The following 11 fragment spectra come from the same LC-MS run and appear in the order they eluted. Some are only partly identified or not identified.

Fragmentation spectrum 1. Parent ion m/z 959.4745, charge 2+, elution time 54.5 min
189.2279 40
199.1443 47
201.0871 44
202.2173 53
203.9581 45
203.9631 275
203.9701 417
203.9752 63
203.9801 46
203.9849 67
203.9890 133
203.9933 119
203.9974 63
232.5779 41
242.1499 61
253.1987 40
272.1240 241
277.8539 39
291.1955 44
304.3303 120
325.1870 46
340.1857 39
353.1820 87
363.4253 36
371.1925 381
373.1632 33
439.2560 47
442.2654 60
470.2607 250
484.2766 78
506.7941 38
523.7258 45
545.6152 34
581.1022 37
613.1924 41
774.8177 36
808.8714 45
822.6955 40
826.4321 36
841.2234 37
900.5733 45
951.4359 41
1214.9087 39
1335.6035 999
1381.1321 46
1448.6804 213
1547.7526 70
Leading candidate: EAAVVLPATDEGSSSVTER
Certainty: strong, 90%
Modifications: none
Theoretical neutral mass: 1916.9327 Da
Error: +0.9 ppm
Bond coverage: 6 of 18
Ion assignments: 951.4359 y9, 1335.6035 y13, 1448.6804 y14, 1547.7526 y15, 201.0871 b2, 272.1240 b3, 371.1925 b4, 470.2607 b5, 353.1820 b4-H2O, 442.2654 a5, 199.1443 internal VV, 242.1499 internal AAV

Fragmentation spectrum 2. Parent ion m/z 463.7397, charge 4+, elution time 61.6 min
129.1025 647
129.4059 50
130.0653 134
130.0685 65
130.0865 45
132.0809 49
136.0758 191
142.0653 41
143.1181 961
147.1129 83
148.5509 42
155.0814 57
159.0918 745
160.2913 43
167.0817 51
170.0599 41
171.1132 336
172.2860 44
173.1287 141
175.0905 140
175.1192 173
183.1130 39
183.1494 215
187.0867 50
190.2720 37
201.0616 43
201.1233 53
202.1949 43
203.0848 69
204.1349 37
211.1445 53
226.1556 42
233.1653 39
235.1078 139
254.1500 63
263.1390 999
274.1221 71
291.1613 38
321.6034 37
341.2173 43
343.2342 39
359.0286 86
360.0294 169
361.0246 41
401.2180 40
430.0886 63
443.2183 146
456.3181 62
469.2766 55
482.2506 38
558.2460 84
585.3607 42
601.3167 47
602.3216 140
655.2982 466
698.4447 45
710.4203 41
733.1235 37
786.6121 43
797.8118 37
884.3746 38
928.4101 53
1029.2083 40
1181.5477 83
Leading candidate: AVMAAVKPGVSWPDMHR
Certainty: strong, 90%
Modifications: none
Theoretical neutral mass: 1850.9284 Da
Error: +0.7 ppm
Bond coverage: 7 of 16
Ion assignments: 175.1192 y1, 443.2183 y3, 558.2460 y4, 655.2982 y5, 928.4101 y7, 1181.5477 y10, 171.1132 b2, 143.1181 a2, 254.1500 internal PGV, 274.1221 internal MAA, 159.0918 imm(W)

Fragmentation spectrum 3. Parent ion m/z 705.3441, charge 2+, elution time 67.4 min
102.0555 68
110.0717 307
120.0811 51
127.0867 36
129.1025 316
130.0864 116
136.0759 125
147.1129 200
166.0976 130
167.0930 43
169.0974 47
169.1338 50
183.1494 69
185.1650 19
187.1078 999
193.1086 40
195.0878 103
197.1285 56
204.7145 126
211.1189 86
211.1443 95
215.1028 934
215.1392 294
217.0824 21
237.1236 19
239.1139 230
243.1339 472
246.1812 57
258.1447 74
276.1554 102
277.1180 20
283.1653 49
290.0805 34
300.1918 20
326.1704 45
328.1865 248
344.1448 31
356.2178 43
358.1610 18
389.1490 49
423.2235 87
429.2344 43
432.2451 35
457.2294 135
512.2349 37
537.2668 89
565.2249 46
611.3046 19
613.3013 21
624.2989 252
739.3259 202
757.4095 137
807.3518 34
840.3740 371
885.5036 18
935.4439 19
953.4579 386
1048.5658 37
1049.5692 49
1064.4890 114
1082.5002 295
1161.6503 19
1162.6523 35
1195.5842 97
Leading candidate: DVIELTDSNFEK
Certainty: very strong, 99%
Modifications: none
Theoretical neutral mass: 1408.6722 Da
Error: +1.0 ppm
Bond coverage: 10 of 11
Ion assignments: 147.1129 y1, 276.1554 y2, 423.2235 y3, 537.2668 y4, 624.2989 y5, 739.3259 y6, 840.3740 y7, 953.4579 y8, 1082.5002 y9, 1195.5842 y10, 215.1028 b2, 328.1865 b3, 457.2294 b4, 129.1025 y1-H2O, 130.0864 y1-NH3, 258.1447 y2-H2O, 935.4439 y8-H2O, 1064.4890 y9-H2O, 187.1078 a2, 300.1918 a3, 429.2344 a4, 197.1285 internal LT-H2O, 215.1392 internal LT, 217.0824 internal TD, 243.1339 internal IE, 277.1180 internal FE, 356.2178 internal IEL, 102.0555 imm(E), 120.0811 imm(F)

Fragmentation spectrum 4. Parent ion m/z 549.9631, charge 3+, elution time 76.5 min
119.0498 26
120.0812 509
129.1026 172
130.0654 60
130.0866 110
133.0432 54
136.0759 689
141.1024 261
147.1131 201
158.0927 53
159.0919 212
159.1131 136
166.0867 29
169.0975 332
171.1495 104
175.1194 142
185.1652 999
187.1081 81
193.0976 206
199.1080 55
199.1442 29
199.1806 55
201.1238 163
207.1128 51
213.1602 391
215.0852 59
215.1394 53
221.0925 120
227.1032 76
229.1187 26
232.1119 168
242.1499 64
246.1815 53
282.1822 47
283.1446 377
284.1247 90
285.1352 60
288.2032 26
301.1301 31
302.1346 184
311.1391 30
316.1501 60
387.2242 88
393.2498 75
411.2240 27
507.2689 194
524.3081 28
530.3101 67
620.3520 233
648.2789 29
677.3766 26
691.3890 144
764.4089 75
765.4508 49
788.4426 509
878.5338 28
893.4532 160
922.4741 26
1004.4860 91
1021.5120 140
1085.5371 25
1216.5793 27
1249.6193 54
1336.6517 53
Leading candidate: IVVSDIQESFHFVK
Certainty: very strong, 99%
Modifications: none
Theoretical neutral mass: 1646.8668 Da
Error: +0.4 ppm
Bond coverage: 11 of 13
Ion assignments: 147.1131 y1, 246.1815 y2, 393.2498 y3, 530.3101 y4, 677.3766 y5, 764.4089 y6, 893.4532 y7, 1021.5120 y8, 1249.6193 y10, 1336.6517 y11, 213.1602 b2, 129.1026 y1-H2O, 130.0866 y1-NH3, 1004.4860 y8-NH3, 185.1652 a2, 284.1247 internal VSD-H2O, 302.1346 internal VSD, 316.1501 internal SDI, 120.0812 imm(F)
Probably mixed in: YFPALGFGAR, charge 2, m/z 549.79; its peaks: 175.1194 y1, 311.1391 b2, 507.2689 y5, 620.3520 y6, 691.3890 y7, 788.4426 y8

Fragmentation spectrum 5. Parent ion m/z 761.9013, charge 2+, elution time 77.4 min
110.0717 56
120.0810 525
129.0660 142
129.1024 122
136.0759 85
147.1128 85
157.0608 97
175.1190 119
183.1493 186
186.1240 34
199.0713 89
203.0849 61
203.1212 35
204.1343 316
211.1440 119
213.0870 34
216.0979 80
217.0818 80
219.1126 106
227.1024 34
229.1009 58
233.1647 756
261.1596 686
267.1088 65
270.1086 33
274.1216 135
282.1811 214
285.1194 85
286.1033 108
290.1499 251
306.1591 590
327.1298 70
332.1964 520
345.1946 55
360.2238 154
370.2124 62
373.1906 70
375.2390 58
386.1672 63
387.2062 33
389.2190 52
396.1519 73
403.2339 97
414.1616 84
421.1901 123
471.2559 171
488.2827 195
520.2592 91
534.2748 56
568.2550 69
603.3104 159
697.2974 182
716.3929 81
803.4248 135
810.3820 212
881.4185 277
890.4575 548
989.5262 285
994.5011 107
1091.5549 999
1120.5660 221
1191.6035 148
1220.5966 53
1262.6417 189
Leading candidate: IFAAMVSSLDQGVGK
Certainty: very strong, 99%
Modifications: none
Theoretical neutral mass: 1521.7861 Da
Error: +1.3 ppm
Bond coverage: 13 of 14
Ion assignments: 147.1128 y1, 204.1343 y2, 360.2238 y4, 488.2827 y5, 603.3104 y6, 716.3929 y7, 803.4248 y8, 890.4575 y9, 989.5262 y10, 1120.5660 y11, 1191.6035 y12, 1262.6417 y13, 261.1596 b2, 332.1964 b3, 403.2339 b4, 534.2748 b5, 1220.5966 b12, 129.1024 y1-H2O, 186.1240 y2-H2O, 471.2559 y5-NH3, 233.1647 a2, 375.2390 a4, 203.0849 internal AM, 219.1126 internal FA, 274.1216 internal AAM, 290.1499 internal FAA, 373.1906 internal AAMV, 421.1901 internal FAAM, 120.0810 imm(F)
Probably mixed in: AGSSEPLAIEFDMR, charge 2, m/z 761.87; its peaks: 129.0660 b2, 175.1190 y1, 216.0979 b3, 306.1591 y2, 568.2550 y4, 697.2974 y5, 810.3820 y6, 881.4185 y7, 994.5011 y8, 1091.5549 y9

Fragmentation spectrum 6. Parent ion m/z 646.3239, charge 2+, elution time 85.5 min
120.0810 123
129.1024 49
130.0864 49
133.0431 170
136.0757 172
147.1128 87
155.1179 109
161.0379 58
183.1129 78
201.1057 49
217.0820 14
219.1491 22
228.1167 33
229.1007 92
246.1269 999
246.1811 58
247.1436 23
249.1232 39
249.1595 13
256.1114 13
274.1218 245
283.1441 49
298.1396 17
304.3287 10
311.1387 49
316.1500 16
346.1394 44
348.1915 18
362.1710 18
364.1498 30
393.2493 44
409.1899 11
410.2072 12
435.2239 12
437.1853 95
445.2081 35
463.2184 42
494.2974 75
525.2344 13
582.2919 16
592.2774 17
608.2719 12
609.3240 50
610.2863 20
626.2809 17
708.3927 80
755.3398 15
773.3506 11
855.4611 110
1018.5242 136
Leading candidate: C(cam)LYFVDTFVK
Certainty: very strong, 99%
Modifications: carbamidomethylation on C1
Theoretical neutral mass: 1290.6318 Da
Error: +1.1 ppm
Bond coverage: 8 of 9
Ion assignments: 147.1128 y1, 246.1811 y2, 393.2493 y3, 494.2974 y4, 609.3240 y5, 708.3927 y6, 855.4611 y7, 1018.5242 y8, 274.1218 b2, 437.1853 b3, 129.1024 y1-H2O, 130.0864 y1-NH3, 256.1114 b2-H2O, 133.0431 a1, 246.1269 a2, 409.1899 a3, 217.0820 internal DT, 219.1491 internal FV-CO, 247.1436 internal FV, 249.1232 internal TF, 283.1441 internal YF-CO, 298.1396 internal VDT-H2O, 311.1387 internal YF, 316.1500 internal VDT, 346.1394 internal DTF-H2O, 348.1915 internal TFV, 362.1710 internal FVD, 364.1498 internal DTF, 410.2072 internal YFV, 463.2184 internal FVDT, 525.2344 internal YFVD, 120.0810 imm(F), 136.0757 imm(Y)

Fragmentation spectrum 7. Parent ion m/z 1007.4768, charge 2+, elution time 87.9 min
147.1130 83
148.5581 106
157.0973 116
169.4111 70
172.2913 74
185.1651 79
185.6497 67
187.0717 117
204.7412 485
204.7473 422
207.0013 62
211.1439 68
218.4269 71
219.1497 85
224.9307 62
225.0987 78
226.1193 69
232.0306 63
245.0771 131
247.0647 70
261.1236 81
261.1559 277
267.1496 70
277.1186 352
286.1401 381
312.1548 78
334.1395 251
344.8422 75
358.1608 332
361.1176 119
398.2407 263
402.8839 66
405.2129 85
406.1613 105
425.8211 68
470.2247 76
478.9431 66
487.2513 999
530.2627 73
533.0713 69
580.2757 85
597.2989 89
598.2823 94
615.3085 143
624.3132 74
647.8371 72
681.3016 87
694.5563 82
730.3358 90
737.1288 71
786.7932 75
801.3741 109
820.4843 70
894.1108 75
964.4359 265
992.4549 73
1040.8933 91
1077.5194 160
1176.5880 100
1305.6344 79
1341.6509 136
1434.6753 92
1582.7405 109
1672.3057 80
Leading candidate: VGEFFEEVIYADQPENK
Certainty: very strong, 99%
Modifications: none
Theoretical neutral mass: 2012.9367 Da
Error: +1.1 ppm
Bond coverage: 13 of 16
Ion assignments: 147.1130 y1, 261.1559 y2, 487.2513 y4, 615.3085 y5, 730.3358 y6, 801.3741 y7, 964.4359 y8, 1077.5194 y9, 1176.5880 y10, 1305.6344 y11, 1434.6753 y12, 157.0973 b2, 286.1401 b3, 580.2757 b5, 470.2247 y4-NH3, 597.2989 y5-H2O, 598.2823 y5-NH3, 530.2627 y9-H2O²⁺, 334.1395 internal GEF, 358.1608 internal EEV, 406.1613 internal FEE

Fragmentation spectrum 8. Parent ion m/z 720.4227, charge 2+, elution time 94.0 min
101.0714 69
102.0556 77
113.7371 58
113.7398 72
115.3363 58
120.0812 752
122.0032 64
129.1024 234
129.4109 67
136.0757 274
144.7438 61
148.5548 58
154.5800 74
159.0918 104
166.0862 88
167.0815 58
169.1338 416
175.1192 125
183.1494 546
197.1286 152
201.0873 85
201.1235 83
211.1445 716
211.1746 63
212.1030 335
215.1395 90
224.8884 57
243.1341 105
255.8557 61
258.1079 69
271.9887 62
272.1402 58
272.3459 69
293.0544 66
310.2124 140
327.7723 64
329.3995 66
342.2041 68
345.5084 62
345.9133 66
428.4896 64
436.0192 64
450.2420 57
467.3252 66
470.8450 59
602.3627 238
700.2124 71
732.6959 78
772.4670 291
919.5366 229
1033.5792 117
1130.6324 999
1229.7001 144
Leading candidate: IPVPNFGILSNIR
Certainty: very strong, 99%
Modifications: none
Theoretical neutral mass: 1438.8296 Da
Error: +0.8 ppm
Bond coverage: 7 of 12
Ion assignments: 175.1192 y1, 602.3627 y5, 772.4670 y7, 919.5366 y8, 1033.5792 y9, 1130.6324 y10, 1229.7001 y11, 211.1445 b2, 310.2124 b3, 183.1494 a2, 169.1338 internal PV-CO, 197.1286 internal PV, 201.1235 internal LS, 212.1030 internal PN, 120.0812 imm(F)

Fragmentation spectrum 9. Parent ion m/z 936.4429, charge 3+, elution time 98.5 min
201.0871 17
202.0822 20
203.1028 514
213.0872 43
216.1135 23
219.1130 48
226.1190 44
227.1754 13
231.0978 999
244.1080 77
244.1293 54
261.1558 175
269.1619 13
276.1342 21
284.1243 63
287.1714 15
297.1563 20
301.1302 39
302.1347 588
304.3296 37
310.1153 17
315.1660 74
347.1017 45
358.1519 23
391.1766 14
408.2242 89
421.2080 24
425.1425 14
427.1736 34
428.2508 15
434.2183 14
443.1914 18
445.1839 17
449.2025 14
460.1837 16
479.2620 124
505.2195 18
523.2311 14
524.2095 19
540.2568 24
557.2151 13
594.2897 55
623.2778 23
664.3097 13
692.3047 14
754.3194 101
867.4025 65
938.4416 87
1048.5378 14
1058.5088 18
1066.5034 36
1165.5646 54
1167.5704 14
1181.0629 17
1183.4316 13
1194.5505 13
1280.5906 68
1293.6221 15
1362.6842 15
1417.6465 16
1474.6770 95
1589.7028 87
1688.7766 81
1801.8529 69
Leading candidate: TEAFGWNSIIVDGHDVQALC(cam)DAFNK
Certainty: very strong, 99%
Modifications: carbamidomethylation on C20
Theoretical neutral mass: 2806.3021 Da
Error: +1.7 ppm
Bond coverage: 19 of 24
Ion assignments: 261.1558 y2, 408.2242 y3, 479.2620 y4, 594.2897 y5, 754.3194 y6, 867.4025 y7, 938.4416 y8, 1066.5034 y9, 1165.5646 y10, 1280.5906 y11, 1417.6465 y12, 1474.6770 y13, 1589.7028 y14, 1688.7766 y15, 1801.8529 y16, 1058.5088 y19²⁺, 231.0978 b2, 302.1347 b3, 449.2025 b4, 692.3047 b6, 244.1293 y2-NH3, 213.0872 b2-H2O, 284.1243 b3-H2O, 203.1028 a2, 421.2080 a4, 664.3097 a6, 201.0871 internal EA, 202.0822 internal NS, 216.1135 internal GW-CO, 219.1130 internal AF, 227.1754 internal II, 244.1080 internal GW, 276.1342 internal AFG, 297.1563 internal NSI-H2O, 301.1302 internal WN, 310.1153 internal DGH, 315.1660 internal NSI, 347.1017 internal C(cam)DA, 358.1519 internal GWN, 391.1766 internal FGW, 425.1425 internal DGHD, 428.2508 internal NSII, 445.1839 internal GWNS, 460.1837 internal ALC(cam)D, 505.2195 internal FGWN

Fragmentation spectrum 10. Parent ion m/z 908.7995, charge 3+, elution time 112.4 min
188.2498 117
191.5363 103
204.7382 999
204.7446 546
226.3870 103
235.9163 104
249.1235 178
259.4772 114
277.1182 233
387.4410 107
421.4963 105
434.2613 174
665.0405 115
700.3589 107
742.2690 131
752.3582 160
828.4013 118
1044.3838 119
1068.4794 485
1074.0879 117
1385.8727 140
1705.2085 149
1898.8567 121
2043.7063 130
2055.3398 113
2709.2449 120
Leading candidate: EFLPLMLSQQSGVIINMASC(cam)ASSIK
Certainty: weak, 60%
Ion assignments: 434.2613 y4, 752.3582 y7, 1068.4794 y10, 277.1182 b2, 249.1235 a2

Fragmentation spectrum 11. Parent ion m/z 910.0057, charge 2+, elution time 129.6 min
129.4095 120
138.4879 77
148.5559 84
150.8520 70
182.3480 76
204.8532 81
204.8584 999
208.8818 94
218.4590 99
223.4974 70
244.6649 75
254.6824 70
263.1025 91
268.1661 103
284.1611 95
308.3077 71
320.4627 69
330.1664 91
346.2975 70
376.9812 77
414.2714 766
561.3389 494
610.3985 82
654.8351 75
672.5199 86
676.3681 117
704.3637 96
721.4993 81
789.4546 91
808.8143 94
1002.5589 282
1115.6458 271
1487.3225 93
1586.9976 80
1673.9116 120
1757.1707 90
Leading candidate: FDLTNLLNVLDFPGLK
Certainty: strong, 90%
Modifications: none
Theoretical neutral mass: 1817.9927 Da
Error: +2.3 ppm
Bond coverage: 7 of 15
Ion assignments: 414.2714 y4, 561.3389 y5, 676.3681 y6, 789.4546 y7, 1002.5589 y9, 1115.6458 y10, 263.1025 b2, 704.3637 b6, 268.1661 internal PGL, 330.1664 internal DLT

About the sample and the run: Protease: trypsin. The experiment used Q Exactive as its mass spectrometer.